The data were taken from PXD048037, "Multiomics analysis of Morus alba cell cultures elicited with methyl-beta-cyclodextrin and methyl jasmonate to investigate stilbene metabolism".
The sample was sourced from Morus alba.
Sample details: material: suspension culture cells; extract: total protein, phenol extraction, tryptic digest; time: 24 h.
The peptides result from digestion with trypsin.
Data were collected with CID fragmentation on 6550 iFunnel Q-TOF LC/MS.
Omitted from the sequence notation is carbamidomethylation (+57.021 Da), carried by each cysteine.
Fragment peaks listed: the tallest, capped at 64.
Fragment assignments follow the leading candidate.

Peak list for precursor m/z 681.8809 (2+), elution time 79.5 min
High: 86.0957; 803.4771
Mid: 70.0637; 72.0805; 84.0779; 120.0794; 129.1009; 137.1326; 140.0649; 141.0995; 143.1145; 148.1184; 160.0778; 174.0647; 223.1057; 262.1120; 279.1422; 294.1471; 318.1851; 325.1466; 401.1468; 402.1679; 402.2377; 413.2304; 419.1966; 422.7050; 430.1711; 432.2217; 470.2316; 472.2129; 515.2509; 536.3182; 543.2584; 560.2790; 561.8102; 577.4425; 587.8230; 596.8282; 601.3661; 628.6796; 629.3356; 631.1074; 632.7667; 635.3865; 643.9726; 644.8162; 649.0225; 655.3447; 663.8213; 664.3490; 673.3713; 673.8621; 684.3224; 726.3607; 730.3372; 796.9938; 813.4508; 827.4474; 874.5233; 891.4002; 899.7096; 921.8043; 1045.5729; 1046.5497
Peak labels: 536.3182 y4; 635.3865 y5 +V; 803.4771 y7 +PA; 402.2377 y7^2; 874.5233 y8 +A; 1045.5729 y10 +NG; 596.8282 y11^2 +F; 318.1851 b3 +GLF; 432.2217 b4 +N; 560.2790 b6 +GA; 827.4474 b9 +PAV; 587.8230 y11-18^2; 472.2129 b5-17; 543.2584 b6-17; 673.3713 p-17^2; 70.0637 immonium P; 72.0805 immonium V; 86.0957 immonium L/I; 120.0794 immonium F
Top hit: GLFNGAPAVITFR
Confidence in the match: very strong, 99%
Other possibilities: -
Modified residues: none
Theoretical neutral mass: 1361.7456 Da
Precursor mass error: +1.2 ppm
Backbone bonds with an ion: 7 of 12
Protein match: Translocon-associated protein subunit beta (L484_008714, W9R8U7)
Location: 111-123
Residues whose order the peaks leave open: G1-L2, P7-A8, I10-R13